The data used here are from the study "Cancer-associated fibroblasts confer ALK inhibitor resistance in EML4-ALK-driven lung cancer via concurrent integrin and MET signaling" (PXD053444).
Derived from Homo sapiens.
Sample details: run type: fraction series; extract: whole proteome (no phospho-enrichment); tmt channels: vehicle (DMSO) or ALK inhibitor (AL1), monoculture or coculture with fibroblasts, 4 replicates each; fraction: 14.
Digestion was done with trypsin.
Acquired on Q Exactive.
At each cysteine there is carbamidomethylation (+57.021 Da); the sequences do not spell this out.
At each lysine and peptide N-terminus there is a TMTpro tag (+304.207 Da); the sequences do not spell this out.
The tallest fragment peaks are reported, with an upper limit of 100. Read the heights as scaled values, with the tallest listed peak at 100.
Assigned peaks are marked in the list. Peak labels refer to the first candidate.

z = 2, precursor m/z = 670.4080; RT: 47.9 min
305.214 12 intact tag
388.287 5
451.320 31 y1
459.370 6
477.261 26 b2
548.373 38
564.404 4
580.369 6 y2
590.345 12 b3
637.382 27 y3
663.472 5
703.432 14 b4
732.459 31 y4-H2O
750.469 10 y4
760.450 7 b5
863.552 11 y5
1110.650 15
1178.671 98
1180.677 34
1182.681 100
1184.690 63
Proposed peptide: GDILGEK, 99%
PTMs: only the fixed ones | Formula: C47[13C]14H104N10[15N]4O18 | Calculated mass: 1338.8004 Da | Precursor mass error: +0.8 ppm | Bond coverage: 5 of 6 | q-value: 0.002 | Measured neutral mass: 1338.801 Da | Residues the ladder does not order: G1-D2